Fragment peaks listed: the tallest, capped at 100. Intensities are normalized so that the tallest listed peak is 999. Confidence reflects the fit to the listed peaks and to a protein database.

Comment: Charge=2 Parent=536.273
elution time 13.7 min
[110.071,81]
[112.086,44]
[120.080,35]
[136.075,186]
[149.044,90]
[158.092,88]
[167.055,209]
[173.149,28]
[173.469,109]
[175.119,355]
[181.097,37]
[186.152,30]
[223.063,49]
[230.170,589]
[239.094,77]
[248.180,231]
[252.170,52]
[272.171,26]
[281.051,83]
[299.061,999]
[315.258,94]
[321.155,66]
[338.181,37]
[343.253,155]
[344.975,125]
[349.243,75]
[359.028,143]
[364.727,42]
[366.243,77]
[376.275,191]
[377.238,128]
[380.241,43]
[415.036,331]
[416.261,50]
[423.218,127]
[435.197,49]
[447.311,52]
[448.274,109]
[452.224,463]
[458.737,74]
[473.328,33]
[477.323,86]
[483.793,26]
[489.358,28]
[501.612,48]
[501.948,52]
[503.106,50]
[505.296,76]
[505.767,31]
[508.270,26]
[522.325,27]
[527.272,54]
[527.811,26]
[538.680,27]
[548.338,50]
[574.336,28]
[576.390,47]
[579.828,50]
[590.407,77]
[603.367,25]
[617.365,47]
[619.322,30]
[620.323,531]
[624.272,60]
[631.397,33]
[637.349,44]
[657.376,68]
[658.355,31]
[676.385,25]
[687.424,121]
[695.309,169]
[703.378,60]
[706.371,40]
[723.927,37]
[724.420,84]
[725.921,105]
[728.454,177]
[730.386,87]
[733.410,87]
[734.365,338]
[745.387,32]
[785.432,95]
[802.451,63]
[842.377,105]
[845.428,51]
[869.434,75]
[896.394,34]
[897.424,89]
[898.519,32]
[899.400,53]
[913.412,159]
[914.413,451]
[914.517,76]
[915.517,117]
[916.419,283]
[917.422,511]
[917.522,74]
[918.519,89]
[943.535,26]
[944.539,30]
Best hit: [+229.1629]-FAGDNYR, 99%
Modified residues: a TMT 6/10/11-plex tag on the N-terminus
Molecular formula: C45[13C]4H71N12[15N]O14
Calculated mass: 1070.5348 Da
Matched intensity: 32%
Bonds covered: 6 of 6
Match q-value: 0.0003
Organism: Chaetomium thermophilum
Residues whose order the peaks leave open: none
Labelled peaks: 112.09 imm R-NH3; 120.08 imm F; 136.08 imm Y; 158.09 y1-NH3; 175.12 y1; 230.17 intact tag; 321.16 y2-NH3; 338.18 y2; 349.24 a1; 377.24 b1; 435.20 y3-NH3; 448.27 b2; 452.22 y3; 505.30 b3; 527.27 p-H2O 2+; 620.32 b4; 624.27 y5; 695.31 y6; 706.37 a5; 734.37 b5; 869.43 a6; 897.42 b6
Likely co-fragmented peptide: [+229.1629]-IGQEAGLR, 2+, precursor 536.82. Ions: 416.26 y4; 657.38 b4; 730.39 y7; 785.43 b6; 898.52 b7

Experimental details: The biological material was derived from Thermochaetoides thermophila. Sample conditions: strain: CGMCC 3.17990; material: mycelium; medium: CCM medium; time: 3 days growth; temperature: 30, 50 and 55 °C mixed in one TMT set; fraction: 1. Proteins were subjected to digestion with trypsin. For these measurements the instrument was Q Exactive Plus and fragmentation was done by HCD.